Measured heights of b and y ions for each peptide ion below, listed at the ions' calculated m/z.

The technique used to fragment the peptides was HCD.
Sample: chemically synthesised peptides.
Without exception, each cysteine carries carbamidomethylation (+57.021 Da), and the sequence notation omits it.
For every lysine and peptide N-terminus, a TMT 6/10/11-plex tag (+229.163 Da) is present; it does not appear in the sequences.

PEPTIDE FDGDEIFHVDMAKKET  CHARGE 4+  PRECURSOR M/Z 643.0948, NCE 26
-----
506.290=0.33 y9+++
595.788=0.67 b8++
636.022=0.33 y12+++
640.868=1.00 y7++
690.402=0.67 y8++
758.932=0.33 y9++
-----

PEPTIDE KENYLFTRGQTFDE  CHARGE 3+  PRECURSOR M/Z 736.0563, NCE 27
-----
148.060=0.32 y1+
263.087=0.64 y2+
294.218=0.21 b1++
358.739=0.79 b2++
410.156=0.14 y3+
415.760=0.75 b3++
497.292=1.00 b4++
511.203=0.11 y4+
553.834=0.93 b5++
587.428=0.07 b1+
627.368=0.54 b6++
677.892=0.25 b7++
755.943=0.25 b8++
784.453=0.14 b9++
848.483=0.14 b10++
899.007=0.14 b11++
953.432=0.29 y8+
972.541=0.11 b12++
1030.054=0.11 b13++
1100.501=0.39 y9+
1213.585=0.21 y10+
1376.648=0.07 y11+
-----

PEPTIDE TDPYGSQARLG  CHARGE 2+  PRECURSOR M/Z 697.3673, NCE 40
-----
189.123=0.04 y2+
331.218=0.13 b1+
345.224=0.03 y3+
416.262=0.04 y4+
426.222=0.01 y8++
446.245=0.85 b2+
474.749=0.01 y9++
543.298=0.09 b3+
544.320=0.03 y5+
603.309=0.07 b9++
631.352=0.03 y6+
706.361=0.10 b4+
763.382=0.08 b5+
850.414=0.06 b6+
851.437=0.04 y8+
948.490=1.00 y9+
978.473=0.03 b7+
1049.510=0.02 b8+
1063.517=0.02 y10+
-----

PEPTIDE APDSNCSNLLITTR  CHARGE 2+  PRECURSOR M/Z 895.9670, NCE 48
-----
175.119=0.66 y1+
276.167=0.18 y2+
301.207=1.00 b1+
377.214=0.18 y3+
398.260=0.04 b2+
490.298=0.12 y4+
513.287=0.65 b3+
600.319=0.22 b4+
603.382=0.09 y5+
714.362=0.24 b5+
716.466=0.05 y6+
830.509=0.04 y7+
874.393=0.07 b6+
917.541=0.04 y8+
961.425=0.06 b7+
1075.468=0.15 b8+
1077.572=0.02 y9+
1278.647=0.07 y11+
-----

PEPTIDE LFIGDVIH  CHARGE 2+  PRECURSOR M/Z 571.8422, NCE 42
-----
156.077=1.00 y1+
269.161=0.08 y2+
343.254=0.20 b1+
490.323=0.24 b2+
603.407=0.08 b3+
660.428=0.05 b4+
775.455=0.79 b5+
874.524=0.09 b6+
-----

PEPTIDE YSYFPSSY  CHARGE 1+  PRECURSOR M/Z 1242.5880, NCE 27
-----
393.234=0.09 b1+
453.198=0.07 y4+
480.266=0.11 b2+
600.266=0.05 y5+
643.329=0.38 b3+
790.397=1.00 b4+
887.450=0.03 b5+
974.482=0.08 b6+
1061.514=0.11 b7+
-----

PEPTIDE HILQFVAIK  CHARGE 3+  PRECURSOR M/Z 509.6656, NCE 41
-----
184.118=0.03 b1++
240.660=0.08 b2++
297.202=0.15 b3++
361.232=0.52 b4++
367.229=1.00 b1+
376.276=0.83 y1+
434.766=0.06 b5++
480.313=0.94 b2+
489.360=0.53 y2+
560.397=0.93 y3+
593.397=0.85 b3+
659.465=0.22 y4+
721.456=0.51 b4+
806.534=0.09 y5+
868.524=0.09 b5+
967.593=0.01 b6+
-----

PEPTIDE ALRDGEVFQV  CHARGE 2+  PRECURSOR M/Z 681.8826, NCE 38
-----
118.086=0.07 y1+
246.145=0.18 y2+
301.207=0.14 b1+
371.724=0.05 b5++
414.291=0.09 b2+
436.245=1.00 b6++
485.780=0.50 b7++
559.314=0.77 b8++
570.393=0.05 b3+
623.343=0.93 b9++
685.419=0.09 b4+
871.484=0.43 b6+
949.474=0.02 y8+
970.552=0.23 b7+
1062.558=0.07 y9+
1117.620=0.23 b8+
1245.679=0.02 b9+
-----

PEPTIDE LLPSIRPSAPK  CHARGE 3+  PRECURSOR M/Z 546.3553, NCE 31
-----
237.168=0.08 y2++
272.686=0.01 y3++
343.254=0.30 b1+
364.729=0.17 y5++
376.276=0.05 y1+
442.779=0.02 y6++
455.308=1.00 b6++
456.338=0.41 b2+
473.328=0.42 y2+
499.321=0.04 y7++
582.869=0.08 b9++
591.364=0.62 y9++
631.398=0.07 y4+
640.423=0.28 b4+
647.906=0.42 y10++
728.450=0.73 y5+
753.507=0.11 b5+
1181.720=0.02 y9+
-----

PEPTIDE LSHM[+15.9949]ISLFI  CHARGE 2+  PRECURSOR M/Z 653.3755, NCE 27
-----
132.102=0.01 y1+
279.170=0.30 y2+
343.254=0.03 b1+
357.694=0.47 b4++
392.254=0.03 y3+
414.236=0.58 b5++
430.286=0.03 b2+
457.752=1.00 b6++
479.286=0.03 y4+
514.294=0.75 b7++
567.345=0.08 b3+
587.828=0.59 b8++
714.381=0.09 b4+
827.465=0.11 b5+
914.497=0.09 b6+
1027.581=0.12 b7+
-----

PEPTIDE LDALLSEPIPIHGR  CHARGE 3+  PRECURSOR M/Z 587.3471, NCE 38
-----
175.119=0.06 y1+
185.103=0.05 y3++
232.140=0.08 y2+
241.645=0.02 y4++
290.172=0.35 y5++
343.254=0.04 b1+
369.199=0.21 y3+
395.240=0.02 y7++
458.281=0.16 b2+
482.283=0.07 y4+
529.318=0.43 b3+
579.336=1.00 y5+
642.402=0.67 b4+
692.420=0.05 y6+
755.486=0.19 b5+
789.473=0.39 y7+
842.518=0.09 b6+
918.516=0.02 y8+
971.561=0.14 b7+
1005.548=0.05 y9+
-----